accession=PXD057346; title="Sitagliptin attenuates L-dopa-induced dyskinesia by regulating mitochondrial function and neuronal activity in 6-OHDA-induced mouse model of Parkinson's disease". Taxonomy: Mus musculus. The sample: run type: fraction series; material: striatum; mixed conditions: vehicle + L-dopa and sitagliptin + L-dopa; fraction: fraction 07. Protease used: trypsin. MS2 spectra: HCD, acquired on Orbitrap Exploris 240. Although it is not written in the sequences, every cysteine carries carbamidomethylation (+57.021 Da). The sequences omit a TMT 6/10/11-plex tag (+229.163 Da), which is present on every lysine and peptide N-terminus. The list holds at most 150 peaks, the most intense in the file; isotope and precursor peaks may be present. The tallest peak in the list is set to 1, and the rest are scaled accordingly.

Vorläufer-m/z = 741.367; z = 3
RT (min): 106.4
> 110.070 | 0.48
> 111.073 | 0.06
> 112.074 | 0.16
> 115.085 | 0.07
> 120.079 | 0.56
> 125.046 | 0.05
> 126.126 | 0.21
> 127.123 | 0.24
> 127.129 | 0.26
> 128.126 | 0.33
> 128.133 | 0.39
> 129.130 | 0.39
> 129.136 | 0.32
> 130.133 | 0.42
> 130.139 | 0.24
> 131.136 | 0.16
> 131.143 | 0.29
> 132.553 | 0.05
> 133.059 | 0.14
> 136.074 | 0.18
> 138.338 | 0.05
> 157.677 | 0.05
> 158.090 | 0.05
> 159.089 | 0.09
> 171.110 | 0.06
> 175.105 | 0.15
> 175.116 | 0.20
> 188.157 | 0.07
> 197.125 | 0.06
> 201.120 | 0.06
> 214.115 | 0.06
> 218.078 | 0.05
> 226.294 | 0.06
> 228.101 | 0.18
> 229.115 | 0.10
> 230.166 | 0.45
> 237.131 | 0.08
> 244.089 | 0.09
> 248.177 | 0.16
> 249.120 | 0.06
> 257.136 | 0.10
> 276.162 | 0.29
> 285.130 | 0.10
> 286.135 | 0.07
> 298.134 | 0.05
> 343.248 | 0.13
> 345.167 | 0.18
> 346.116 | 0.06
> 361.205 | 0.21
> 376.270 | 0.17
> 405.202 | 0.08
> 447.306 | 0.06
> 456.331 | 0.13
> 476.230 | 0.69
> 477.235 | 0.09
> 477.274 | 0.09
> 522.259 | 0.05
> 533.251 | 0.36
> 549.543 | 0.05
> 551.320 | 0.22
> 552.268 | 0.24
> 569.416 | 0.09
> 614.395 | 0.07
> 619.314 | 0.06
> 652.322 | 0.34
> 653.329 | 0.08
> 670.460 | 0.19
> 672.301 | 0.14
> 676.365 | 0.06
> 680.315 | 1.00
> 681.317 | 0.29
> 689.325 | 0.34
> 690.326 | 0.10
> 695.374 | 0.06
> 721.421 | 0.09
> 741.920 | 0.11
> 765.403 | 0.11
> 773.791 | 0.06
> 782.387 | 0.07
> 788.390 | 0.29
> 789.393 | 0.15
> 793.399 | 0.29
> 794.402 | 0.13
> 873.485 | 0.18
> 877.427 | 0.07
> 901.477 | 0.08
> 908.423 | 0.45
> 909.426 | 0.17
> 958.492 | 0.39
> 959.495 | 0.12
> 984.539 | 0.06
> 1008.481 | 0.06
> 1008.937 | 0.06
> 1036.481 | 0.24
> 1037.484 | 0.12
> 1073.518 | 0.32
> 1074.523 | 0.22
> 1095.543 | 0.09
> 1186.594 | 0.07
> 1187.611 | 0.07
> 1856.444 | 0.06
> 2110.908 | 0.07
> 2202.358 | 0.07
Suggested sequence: MN[+0.9840]GFIDQIDGIVHFETR
Confidence: 99%
Elemental formula: C96[13C]4H153N24[15N]O30S; Calculated monoisotopic mass: 2221.1040 Da; Explained intensity: 76%; Cleavages seen: 16 of 16; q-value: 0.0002; Source protein: COP9 signalosome complex subunit 4 (Cops4, O88544); Residues: 348-364; Neutral mass: 2221.079 Da; Residues the ladder does not order: none
Ion assignments:
| m/z | ion |
|---|---|
| 175.116 | y1 |
| 276.162 | y2 |
| 405.202 | y3 |
| 552.268 | y4 |
| 689.325 | y5 |
| 345.167 | y5^2 |
| 788.390 | y6 |
| 901.477 | y7 |
| 958.492 | y8 |
| 1073.518 | y9 |
| 1186.594 | y10 |
| 361.205 | b1 |
| 476.230 | b2 |
| 533.251 | b3 |
| 680.315 | b4 |
| 793.399 | b5 |
| 908.423 | b6 |
| 1036.481 | b7 |
| 158.090 | y1-NH3 |
| 672.301 | y5-NH3 |
| 652.322 | a4 |
| 765.403 | a5 |
| 1008.481 | a7 |
| 171.110 | internal GI |
| 201.120 | internal ID-CO |
| 229.115 | internal ID |
| 237.131 | internal VH |
| 244.089 | internal DQ |
| 257.136 | internal HF-CO |
| 285.130 | internal HF |
| 286.135 | internal IDG |
| 110.070 | H immonium |
| 120.079 | F immonium |
| 230.166 | tag ion |
| 126.126 | reporter |
| 127.123 | reporter |
| 127.129 | reporter |
| 128.126 | reporter |
| 128.133 | reporter |
| 129.130 | reporter |
| 129.136 | reporter |
| 130.133 | reporter |
| 130.139 | reporter |
| 131.136 | reporter |
| 131.143 | reporter |
| 111.073 | H immonium M+1 |
| 477.235 | b2 M+1 |
| 653.329 | a4 M+1 |
| 681.317 | b4 M+1 |
| 690.326 | y5 M+1 |
| 789.393 | y6 M+1 |
| 794.402 | b5 M+1 |
| 909.426 | b6 M+1 |
| 959.495 | y8 M+1 |
| 1037.484 | b7 M+1 |
| 1074.523 | y9 M+1 |